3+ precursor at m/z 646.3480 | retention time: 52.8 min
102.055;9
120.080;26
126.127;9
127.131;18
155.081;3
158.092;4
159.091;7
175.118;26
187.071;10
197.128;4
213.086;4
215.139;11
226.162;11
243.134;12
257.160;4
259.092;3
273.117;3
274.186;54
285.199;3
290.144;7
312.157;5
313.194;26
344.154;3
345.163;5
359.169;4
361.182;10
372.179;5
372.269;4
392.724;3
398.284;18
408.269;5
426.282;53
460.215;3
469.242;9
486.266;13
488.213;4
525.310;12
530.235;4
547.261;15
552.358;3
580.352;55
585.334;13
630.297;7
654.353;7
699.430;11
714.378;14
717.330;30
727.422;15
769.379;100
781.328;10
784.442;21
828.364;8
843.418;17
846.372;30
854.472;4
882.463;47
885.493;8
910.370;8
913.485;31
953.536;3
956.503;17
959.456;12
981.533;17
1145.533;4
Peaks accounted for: 102.055 (Imm-E), 158.092 (y1-NH3), 175.118 (y1), 257.160 (y2-NH3), 274.186 (y2), 312.157 (internal VPD), 372.179 (internal LEE), 469.242 (y4-NH3), 486.266 (y4), 525.310 (b5), 585.334 (y5), 654.353 (b6), 714.378 (y6), 769.379 (b7), 843.418 (y7), 882.463 (b8), 956.503 (y8), 981.533 (b9)
What it could be:
* PKAEVEDLVLEEVPDVR [99%]
Chemical formula: C85H141N21O30; Error: +3.5 ppm; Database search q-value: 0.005; Residues whose order the peaks leave open: P1-V5, P14-D15

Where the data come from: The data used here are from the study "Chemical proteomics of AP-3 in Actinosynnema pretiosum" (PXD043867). The sample originates from Actinosynnema pretiosum. Sample details: strain: ATCC 31280; material: mycelium cell lysate; genotype: wild type; extract: photoaffinity probe pull-down, streptavidin enrichment; tmt mix: dead-YNE control probe (126) and QG-YNE AP-3 probe (127). Digestion was done with trypsin. MS2 spectra: HCD, acquired on Orbitrap Fusion Lumos.